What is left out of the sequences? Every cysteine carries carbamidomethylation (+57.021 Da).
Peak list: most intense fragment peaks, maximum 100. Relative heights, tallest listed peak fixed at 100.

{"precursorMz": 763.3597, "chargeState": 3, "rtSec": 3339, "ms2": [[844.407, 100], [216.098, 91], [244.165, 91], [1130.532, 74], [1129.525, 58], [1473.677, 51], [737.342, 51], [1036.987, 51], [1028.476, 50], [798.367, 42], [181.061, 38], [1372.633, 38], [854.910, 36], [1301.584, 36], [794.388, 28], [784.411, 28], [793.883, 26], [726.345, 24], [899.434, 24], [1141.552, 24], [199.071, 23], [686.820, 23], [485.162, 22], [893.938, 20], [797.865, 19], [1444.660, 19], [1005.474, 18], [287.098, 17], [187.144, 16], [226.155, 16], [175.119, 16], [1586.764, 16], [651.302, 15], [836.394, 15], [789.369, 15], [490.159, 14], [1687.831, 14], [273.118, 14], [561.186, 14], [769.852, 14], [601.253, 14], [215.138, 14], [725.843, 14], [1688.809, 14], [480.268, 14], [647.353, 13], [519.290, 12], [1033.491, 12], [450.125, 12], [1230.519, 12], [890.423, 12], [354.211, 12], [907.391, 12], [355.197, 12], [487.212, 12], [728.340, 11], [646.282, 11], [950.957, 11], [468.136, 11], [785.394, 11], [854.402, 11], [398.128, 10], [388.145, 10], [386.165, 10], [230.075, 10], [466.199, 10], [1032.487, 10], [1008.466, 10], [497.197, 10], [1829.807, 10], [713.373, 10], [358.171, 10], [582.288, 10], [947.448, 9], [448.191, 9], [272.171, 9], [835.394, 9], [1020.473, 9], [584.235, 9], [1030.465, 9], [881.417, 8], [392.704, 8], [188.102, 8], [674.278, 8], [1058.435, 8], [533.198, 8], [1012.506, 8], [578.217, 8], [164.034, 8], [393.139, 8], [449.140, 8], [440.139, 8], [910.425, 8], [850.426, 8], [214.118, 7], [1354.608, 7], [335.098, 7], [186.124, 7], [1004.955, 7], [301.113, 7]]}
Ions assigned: 244.17: y2; 519.29: y4; 647.35: y5; 784.41: y6; 392.70: y6(2+); 899.43: y7; 1028.48: y8; 1141.55: y9; 1301.58: y10; 651.30: y10(2+); 1372.63: y11; 686.82: y11(2+); 1473.68: y12; 737.34: y12(2+); 1586.76: y13; 793.88: y13(2+); 1687.83: y14; 844.41: y14(2+); 893.94: y15(2+); 950.96: y16(2+); 1008.47: y17(2+); 1036.99: y18(2+); 216.10: b2; 273.12: b3; 388.15: b4; 601.25: b6; 226.16: y2-H2O; 354.21: y3-H2O; 355.20: y3-NH3; 881.42: y7-H2O; 1354.61: y11-H2O; 728.34: y12-H2O(2+); 835.39: y14-H2O(2+); 199.07: b2-NH3; 485.16: b5-NH3; 584.24: b6-NH3; 798.37: b8-NH3; 188.10: a2; 186.12: int NV-CO; 187.14: int TL-CO; 214.12: int NV; 215.14: int TL; 230.08: int DN; 287.10: int GDN; 301.11: int QGD; 386.17: int GDNV; 794.39: y13(2+) isotope
Proposed sequence: SQGDNVTLTACIEDHQFQPK
Posterior probability: 0.99
Mods: only the fixed ones | Monoisotopic mass: 2287.0539 Da | Error: +1.5 ppm | Species: Nasonia vitripennis | Measured neutral mass: 2287.057 Da | Order not shown by the fragments: S1-Q2, F17-Q18, P19-K20

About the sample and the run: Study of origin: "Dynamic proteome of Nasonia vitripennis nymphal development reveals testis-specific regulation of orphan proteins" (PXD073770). The sample under study is from Nasonia vitripennis. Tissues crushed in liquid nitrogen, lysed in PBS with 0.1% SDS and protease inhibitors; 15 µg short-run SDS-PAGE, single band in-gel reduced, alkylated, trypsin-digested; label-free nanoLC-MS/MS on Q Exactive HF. Peptides were generated by digestion with trypsin. Measured on Q Exactive HF.